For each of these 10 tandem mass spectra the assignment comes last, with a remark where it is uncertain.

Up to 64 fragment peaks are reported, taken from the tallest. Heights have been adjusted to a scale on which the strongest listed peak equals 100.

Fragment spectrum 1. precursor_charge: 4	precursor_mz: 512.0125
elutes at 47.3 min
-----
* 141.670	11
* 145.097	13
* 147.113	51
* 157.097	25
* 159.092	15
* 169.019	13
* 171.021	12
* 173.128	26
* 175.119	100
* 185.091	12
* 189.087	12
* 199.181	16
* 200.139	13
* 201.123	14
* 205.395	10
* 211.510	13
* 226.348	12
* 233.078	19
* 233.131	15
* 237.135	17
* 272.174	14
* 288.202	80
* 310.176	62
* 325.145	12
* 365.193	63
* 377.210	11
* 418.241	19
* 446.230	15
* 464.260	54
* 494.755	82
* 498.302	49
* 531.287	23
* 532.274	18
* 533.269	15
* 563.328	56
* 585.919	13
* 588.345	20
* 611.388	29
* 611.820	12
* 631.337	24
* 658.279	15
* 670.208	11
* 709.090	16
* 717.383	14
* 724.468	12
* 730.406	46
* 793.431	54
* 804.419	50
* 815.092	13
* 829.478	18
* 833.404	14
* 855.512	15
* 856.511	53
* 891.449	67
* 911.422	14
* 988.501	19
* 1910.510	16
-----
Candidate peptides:
  NLHVVFTMNPSSEGLKDR with an M+1 precursor: 0.90
Theoretical neutral mass: 2043.0208 Da
Organism: Homo sapiens
Measured neutral mass: 2044.021 Da (M+1 peak)
Peak identities:
157.097: internal PS-CO
175.119: y1
185.091: internal PS
200.139: a2
237.135: internal HV
365.193: b3
418.241: y3
446.230: y8^2
464.260: b4
494.755: y9^2
563.328: b5
588.345: y5
717.383: y6
793.431: b7-H2O
804.419: y7
891.449: y8
988.501: y9

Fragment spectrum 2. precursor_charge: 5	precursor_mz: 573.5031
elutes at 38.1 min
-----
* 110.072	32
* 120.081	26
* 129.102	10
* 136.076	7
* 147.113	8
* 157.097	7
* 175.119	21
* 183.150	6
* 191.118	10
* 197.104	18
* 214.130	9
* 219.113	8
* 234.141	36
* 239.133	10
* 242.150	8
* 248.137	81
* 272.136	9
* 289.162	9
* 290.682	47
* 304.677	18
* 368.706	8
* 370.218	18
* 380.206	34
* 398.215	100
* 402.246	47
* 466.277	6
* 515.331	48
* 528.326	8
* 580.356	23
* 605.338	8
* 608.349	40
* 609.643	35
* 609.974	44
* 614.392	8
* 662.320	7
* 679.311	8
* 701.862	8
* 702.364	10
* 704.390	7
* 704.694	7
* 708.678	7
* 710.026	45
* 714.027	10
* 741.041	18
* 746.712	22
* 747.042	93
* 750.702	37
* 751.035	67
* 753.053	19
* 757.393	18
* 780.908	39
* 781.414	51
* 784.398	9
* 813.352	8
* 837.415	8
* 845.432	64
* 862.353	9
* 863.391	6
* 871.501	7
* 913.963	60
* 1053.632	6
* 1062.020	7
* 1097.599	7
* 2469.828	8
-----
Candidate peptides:
  GRPSPLQSTIHESYGRPEEQVLINR: 0.99
Theoretical neutral mass: 2862.4737 Da
Organism: Homo sapiens
Measured neutral mass: 2862.479 Da
Peak identities:
110.072: imm. H
136.076: imm. Y
175.119: y1
197.104: b2-NH3
214.130: b2
239.133: b5-H2O^2
242.150: internal LQ
248.137: b5^2
272.136: y2-NH3
289.162: y2
304.677: b6^2
368.706: b7^2
370.218: a4
380.206: b4-H2O
398.215: b4
402.246: y3
515.331: y4
580.356: a6
608.349: b6
609.643: y15^3
609.974: y15^3 iso1
614.392: y5
710.026: y18^3
750.702: b20^3
751.035: b20^3 iso1
780.908: y13^2
781.414: y13^2 iso1
845.432: y14^2
871.501: y7
913.963: y15^2
1097.599: y9

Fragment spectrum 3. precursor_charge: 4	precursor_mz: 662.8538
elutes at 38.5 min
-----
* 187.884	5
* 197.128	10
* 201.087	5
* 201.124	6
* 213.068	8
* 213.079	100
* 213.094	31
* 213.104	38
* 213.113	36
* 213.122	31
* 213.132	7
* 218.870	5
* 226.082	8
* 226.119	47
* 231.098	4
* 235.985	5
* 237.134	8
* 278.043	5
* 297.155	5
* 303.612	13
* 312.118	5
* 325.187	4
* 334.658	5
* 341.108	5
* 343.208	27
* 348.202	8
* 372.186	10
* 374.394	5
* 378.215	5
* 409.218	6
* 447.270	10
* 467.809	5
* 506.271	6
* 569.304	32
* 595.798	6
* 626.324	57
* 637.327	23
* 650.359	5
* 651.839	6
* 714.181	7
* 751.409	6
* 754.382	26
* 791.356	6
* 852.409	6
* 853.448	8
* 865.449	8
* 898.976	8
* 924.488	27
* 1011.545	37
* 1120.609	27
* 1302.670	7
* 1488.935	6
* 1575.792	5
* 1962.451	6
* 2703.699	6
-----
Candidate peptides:
  NKEPPAPAQQLQPQPVAVQGPEPAR with an M+1 precursor: 0.90
Theoretical neutral mass: 2646.3878 Da
Organism: Homo sapiens
Measured neutral mass: 2647.386 Da (M+1 peak)
Peak identities:
197.128: internal PV
226.119: b2-NH3
297.155: internal PAQ
325.187: internal QPV
343.208: y3
372.186: b3
569.304: y5
626.324: y6
637.327: b6
651.839: b12^2
754.382: y7
853.448: y8
924.488: y9
1011.545: b19^2
1120.609: y11
1302.670: b12

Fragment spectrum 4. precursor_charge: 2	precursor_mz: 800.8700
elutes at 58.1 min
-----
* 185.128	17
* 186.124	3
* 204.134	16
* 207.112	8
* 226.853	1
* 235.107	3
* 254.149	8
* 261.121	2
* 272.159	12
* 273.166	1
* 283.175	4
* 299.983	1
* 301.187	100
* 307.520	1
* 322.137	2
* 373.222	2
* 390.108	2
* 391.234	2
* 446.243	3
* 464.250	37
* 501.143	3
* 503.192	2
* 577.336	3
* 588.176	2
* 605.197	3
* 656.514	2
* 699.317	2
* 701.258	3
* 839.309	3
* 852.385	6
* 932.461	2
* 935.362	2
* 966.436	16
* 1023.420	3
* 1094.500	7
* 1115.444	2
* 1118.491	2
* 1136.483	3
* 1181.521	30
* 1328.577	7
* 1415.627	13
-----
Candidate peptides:
  IASFSQNC[Carbamidomethyl]DIYPGK with an M+1 precursor: 0.90
Theoretical neutral mass: 1598.7399 Da
Organism: Homo sapiens
Measured neutral mass: 1599.725 Da (M+1 peak)
Peak identities:
185.128: b2
186.124: y2-H2O
204.134: y2
207.112: internal SF-CO
235.107: internal SF
254.149: b3-H2O
261.121: internal YP
272.159: b3
283.175: y3-H2O
301.187: y3
322.137: internal SFS
390.108: internal NC[Carbamidomethyl]D
446.243: y4-H2O
464.250: y4
503.192: internal NC[Carbamidomethyl]DI
577.336: y5
699.317: y12-H2O^2
852.385: y7
966.436: y8
1023.420: b9
1094.500: y9
1118.491: b10-H2O
1181.521: y10
1328.577: y11
1415.627: y12

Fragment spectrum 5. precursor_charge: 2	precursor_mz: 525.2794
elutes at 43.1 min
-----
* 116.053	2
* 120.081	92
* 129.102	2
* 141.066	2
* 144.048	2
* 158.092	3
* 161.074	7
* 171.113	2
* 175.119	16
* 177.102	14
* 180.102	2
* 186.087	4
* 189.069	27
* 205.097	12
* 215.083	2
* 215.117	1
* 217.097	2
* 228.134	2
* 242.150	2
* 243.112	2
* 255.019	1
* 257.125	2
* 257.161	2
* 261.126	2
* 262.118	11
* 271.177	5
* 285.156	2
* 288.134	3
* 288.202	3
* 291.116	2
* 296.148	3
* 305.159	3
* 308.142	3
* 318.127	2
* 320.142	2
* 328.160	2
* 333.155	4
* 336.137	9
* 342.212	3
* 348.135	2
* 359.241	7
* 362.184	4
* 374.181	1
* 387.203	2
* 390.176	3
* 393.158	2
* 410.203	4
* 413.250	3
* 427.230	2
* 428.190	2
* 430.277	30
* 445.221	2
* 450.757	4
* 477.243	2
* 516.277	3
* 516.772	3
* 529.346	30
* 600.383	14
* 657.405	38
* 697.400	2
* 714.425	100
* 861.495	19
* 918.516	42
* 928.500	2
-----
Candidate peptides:
  MGFGGAVAALR: 0.99
Theoretical neutral mass: 1048.5488 Da
Organism: Homo sapiens
Measured neutral mass: 1048.544 Da
Peak identities:
120.081: imm. F
158.092: y1-NH3
161.074: a2
171.113: internal AV
175.119: y1
177.102: internal GF-CO
186.087: internal GGA
189.069: b2
205.097: internal GF
228.134: internal GAV
242.150: internal AVA
262.118: internal GFG
271.177: y2-NH3
285.156: internal GGAV
288.202: y2
308.142: a3
318.127: b3-H2O
333.155: internal FGGA
336.137: b3
342.212: y3-NH3
359.241: y3
393.158: b4
413.250: y4-NH3
430.277: y4
516.277: p-H2O^2
516.772: p-NH3^2
529.346: y5
600.383: y6
657.405: y7
697.400: y8-NH3
714.425: y8
861.495: y9
918.516: y10

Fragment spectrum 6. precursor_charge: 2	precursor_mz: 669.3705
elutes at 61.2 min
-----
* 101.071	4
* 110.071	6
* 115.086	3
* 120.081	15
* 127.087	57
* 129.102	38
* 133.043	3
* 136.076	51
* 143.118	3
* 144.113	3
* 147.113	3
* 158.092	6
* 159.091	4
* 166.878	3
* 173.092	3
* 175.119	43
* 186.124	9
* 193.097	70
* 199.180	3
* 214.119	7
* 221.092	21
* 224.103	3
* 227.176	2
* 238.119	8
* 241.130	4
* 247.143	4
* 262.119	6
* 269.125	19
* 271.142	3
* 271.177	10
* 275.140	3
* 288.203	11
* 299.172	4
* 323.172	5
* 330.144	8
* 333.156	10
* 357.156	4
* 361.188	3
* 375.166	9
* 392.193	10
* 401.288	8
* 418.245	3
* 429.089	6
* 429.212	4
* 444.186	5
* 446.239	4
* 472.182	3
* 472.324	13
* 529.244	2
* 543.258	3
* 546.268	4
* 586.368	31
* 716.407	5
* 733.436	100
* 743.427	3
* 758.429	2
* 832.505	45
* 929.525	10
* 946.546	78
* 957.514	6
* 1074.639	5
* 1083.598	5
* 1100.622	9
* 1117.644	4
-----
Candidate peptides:
  GYK[Carbamyl]NVFNALIR: 0.55
  [Carbamyl]-GYKNVFNALIR: 0.40
Positional isomers that this scan does not fully resolve.
Organism: Homo sapiens
Measured neutral mass: 1336.726 Da
Peak identities for the leading candidate:
120.081: imm. F
136.076: imm. Y
158.092: y1-NH3
175.119: y1
186.124: internal NV-CO
193.097: a2
199.180: internal LI-CO
214.119: internal NV
221.092: b2
227.176: internal LI
247.143: internal VF
262.119: internal FN
271.177: y2-NH3
288.203: y2
299.172: internal NAL
333.156: internal FNA
361.188: internal NVF
375.166: b3-NH3
392.193: b3
401.288: y3
446.239: internal FNAL
472.324: y4
586.368: y5
716.407: y6-NH3
733.436: y6
832.505: y7
929.525: y8-NH3
946.546: y8
1100.622: y9-NH3
1117.644: y9

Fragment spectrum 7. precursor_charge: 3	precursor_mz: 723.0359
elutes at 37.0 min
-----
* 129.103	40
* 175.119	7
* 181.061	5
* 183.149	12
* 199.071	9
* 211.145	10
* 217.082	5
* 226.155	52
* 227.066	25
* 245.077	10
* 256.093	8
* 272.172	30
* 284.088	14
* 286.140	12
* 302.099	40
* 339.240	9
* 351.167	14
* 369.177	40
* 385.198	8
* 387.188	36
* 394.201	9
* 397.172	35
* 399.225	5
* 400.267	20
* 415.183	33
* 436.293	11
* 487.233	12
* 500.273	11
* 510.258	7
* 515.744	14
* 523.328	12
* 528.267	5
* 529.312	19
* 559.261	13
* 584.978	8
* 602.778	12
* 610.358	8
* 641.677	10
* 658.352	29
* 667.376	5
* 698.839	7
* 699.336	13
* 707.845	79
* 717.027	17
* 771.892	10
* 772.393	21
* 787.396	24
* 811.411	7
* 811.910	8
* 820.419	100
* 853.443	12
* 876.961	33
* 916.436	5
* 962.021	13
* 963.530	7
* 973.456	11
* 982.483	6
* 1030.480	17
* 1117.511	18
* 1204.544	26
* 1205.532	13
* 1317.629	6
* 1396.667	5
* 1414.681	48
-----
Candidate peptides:
  EDGLLPKPLSSGGEEEEKPR: 0.99
Theoretical neutral mass: 2166.0804 Da
Organism: Homo sapiens
Measured neutral mass: 2166.086 Da
Peak identities:
175.119: y1
183.149: internal LP-CO
211.145: internal LP
217.082: a2
226.155: internal PK
227.066: b2-H2O
245.077: b2
272.172: y2
284.088: b3-H2O
286.140: internal DGL
302.099: b3
339.240: internal LPK
385.198: y6-H2O^2
387.188: a4
394.201: y6^2
397.172: b4-H2O
399.225: internal DGLL
400.267: y3
415.183: b4
436.293: internal LPKP
487.233: y8^2
500.273: a5
510.258: b5-H2O
515.744: y9^2
523.328: internal PKPLS
528.267: b5
529.312: y4
559.261: y10^2
602.778: y11^2
610.358: internal PKPLSS
641.677: y18^3
658.352: y5
698.839: y13-H2O^2
699.336: y13-NH3^2
707.845: y13^2
717.027: p-H2O^3
771.892: y14^2
787.396: y6
811.411: y15-H2O^2
811.910: y15-NH3^2
820.419: y15^2
876.961: y16^2
916.436: y7
962.021: y18^2
973.456: y8
1030.480: y9
1117.511: y10
1204.544: y11
1317.629: y12
1396.667: y13-H2O
1414.681: y13

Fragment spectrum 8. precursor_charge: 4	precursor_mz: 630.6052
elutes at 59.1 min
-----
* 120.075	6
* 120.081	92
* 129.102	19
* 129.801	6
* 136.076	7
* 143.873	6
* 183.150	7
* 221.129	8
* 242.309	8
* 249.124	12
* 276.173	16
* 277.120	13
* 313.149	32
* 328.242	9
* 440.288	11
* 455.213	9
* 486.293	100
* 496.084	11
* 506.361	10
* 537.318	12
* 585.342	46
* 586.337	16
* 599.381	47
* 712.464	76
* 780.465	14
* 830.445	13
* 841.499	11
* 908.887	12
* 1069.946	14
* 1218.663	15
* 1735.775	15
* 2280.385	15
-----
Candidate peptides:
  FKLPTKNEFIPTNFEILPLEK with an M+1 precursor: 0.90
Theoretical neutral mass: 2517.3883 Da
Organism: Homo sapiens
Measured neutral mass: 2518.392 Da (M+1 peak)
Peak identities:
120.081: imm. F
129.102: y1-H2O
249.124: internal EF-CO
276.173: b2
277.120: internal EF
440.288: internal KLPT
486.293: y4
599.381: y5
712.464: y6
830.445: b14-H2O^2
841.499: y7

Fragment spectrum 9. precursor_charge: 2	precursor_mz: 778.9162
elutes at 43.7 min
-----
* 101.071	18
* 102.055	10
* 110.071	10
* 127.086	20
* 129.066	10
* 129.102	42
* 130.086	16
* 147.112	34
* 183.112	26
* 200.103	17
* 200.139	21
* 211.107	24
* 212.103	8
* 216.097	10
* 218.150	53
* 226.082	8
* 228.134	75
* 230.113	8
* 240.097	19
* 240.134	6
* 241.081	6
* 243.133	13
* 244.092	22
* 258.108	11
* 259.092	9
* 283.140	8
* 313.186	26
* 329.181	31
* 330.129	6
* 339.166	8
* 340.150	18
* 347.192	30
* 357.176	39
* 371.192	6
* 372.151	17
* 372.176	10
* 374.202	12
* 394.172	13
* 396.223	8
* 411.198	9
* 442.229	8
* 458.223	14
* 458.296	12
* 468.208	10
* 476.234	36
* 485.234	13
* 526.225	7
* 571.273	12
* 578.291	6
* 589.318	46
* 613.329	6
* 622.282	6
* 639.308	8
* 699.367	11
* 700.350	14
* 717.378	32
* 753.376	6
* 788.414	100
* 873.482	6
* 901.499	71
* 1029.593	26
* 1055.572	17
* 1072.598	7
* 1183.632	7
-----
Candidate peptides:
  LNEQK[Carbamyl]LAQLEEAK: 0.99
Theoretical neutral mass: 1555.8206 Da
Organism: Homo sapiens
Measured neutral mass: 1555.818 Da
Peak identities:
101.071: imm. Q
102.055: imm. E
129.102: y1-H2O
130.086: y1-NH3
147.112: y1
200.103: internal AQ
200.139: a2
211.107: b2-NH3
216.097: internal NE-CO
218.150: y2
226.082: internal NE-H2O
228.134: b2
230.113: internal EQ-CO
240.097: internal EQ-H2O
241.081: internal EE-H2O
243.133: internal LE
244.092: internal NE
258.108: internal EQ
259.092: internal EE
313.186: internal LAQ
329.181: a3
330.129: internal EEA
339.166: b3-H2O
340.150: b3-NH3
347.192: y3
357.176: b3
371.192: internal QLE
372.151: internal NEQ
372.176: internal LEE
442.229: internal AQLE
458.223: y4-H2O
468.208: b4-NH3
476.234: y4
485.234: b4
589.318: y5
639.308: b5-NH3
699.367: y6-H2O
700.350: y6-NH3
717.378: y6
788.414: y7
901.499: y8
1055.572: y9-NH3
1072.598: y9
1183.632: y10-NH3

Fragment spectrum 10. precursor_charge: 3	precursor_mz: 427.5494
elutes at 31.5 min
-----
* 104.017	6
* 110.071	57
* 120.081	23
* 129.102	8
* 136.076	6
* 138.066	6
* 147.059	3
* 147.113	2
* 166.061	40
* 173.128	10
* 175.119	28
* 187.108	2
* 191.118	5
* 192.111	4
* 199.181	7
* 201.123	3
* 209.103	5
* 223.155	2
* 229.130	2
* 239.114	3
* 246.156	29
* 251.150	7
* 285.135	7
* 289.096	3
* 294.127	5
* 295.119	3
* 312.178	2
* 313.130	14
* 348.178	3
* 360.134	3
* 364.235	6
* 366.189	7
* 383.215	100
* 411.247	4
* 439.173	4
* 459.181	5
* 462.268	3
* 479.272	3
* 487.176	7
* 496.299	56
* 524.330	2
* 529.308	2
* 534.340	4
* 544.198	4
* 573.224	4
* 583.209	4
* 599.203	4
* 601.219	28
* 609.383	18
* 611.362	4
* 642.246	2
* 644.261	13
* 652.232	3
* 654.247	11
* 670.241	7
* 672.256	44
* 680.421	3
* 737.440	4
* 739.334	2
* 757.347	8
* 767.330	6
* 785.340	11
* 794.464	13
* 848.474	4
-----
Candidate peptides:
  [Acetyl]-HFC[Carbamidomethyl]GGALIHAR: 0.99
Theoretical neutral mass: 1279.6244 Da
Organism: Homo sapiens
Measured neutral mass: 1279.626 Da
Peak identities:
110.071: imm. H
120.081: imm. F
175.119: y1
192.111: y3^2
209.103: internal HA
223.155: internal IH-CO
229.130: y2-NH3
246.156: y2
251.150: internal IH
364.235: internal LIH
366.189: y3-NH3
383.215: y3
459.181: a3
479.272: y4-NH3
487.176: b3
496.299: y4
544.198: b4
573.224: a5
583.209: b5-H2O
601.219: b5
609.383: y5
644.261: a6
654.247: b6-H2O
672.256: b6
680.421: y6
737.440: y7
757.347: a7
767.330: b7-H2O
785.340: b7
794.464: y8

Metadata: Sample: Homo sapiens. For digestion, trypsin was used. The technique used to fragment the peptides was HCD.